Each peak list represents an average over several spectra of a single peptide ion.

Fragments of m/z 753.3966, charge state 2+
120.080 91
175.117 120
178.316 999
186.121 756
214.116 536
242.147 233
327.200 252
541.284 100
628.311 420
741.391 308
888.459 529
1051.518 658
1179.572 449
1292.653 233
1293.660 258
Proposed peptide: NVLQYFISTHGAR (99%)
Monoisotopic mass: 1504.7787 Da
Explained intensity: 83%
Order not shown by the fragments: N1-V2, T9-A12
Peak assignments:
120.080: imm F
175.117: y1
186.121: a2
214.116: b2
242.147: int. LQ
327.200: b3
541.284: y5
628.311: y6
741.391: y7
888.459: y8
1051.518: y9
1179.572: y10
1292.653: y11
1293.660: y11+i

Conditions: The sample was obtained from Escherichia coli. Fragmentation: HCD.